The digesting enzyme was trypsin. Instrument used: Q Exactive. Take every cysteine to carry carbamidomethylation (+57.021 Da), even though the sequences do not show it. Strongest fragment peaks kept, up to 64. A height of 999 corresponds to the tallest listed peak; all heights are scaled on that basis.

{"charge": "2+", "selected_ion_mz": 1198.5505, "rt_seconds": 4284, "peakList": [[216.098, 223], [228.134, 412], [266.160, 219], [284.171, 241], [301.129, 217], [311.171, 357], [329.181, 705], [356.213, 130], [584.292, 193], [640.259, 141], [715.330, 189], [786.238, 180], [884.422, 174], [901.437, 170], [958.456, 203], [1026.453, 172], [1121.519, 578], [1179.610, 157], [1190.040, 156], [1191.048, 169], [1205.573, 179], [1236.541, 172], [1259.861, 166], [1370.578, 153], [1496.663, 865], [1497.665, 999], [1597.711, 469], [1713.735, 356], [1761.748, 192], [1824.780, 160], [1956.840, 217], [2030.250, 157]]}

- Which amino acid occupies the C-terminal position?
  That is lysine (K).

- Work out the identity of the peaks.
  284.171,y2 +HK
584.292,y4 +HY
715.330,y5 +M
901.437,y7 +SV
958.456,y8 +G
1121.519,y9 +Y
1236.541,y10 +D
1496.663,y12 +PY
1597.711,y13 +T
228.134,b2 +IN
329.181,b3 +T
266.160,y2-H2O
311.171,b3-H2O
1190.040,precursor-NH3++
216.098,int NT
301.129,int HY
1497.665,y12 isotope

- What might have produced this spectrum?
  1. INTLNQDTPYDYGSVMHYHK	99%

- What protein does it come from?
  Metalloendopeptidase (LOC115586110, A0A671XG76), residues 196 to 215.

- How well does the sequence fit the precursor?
  By calculation the m/z is 1198.5524, which means an error of -1.6 ppm.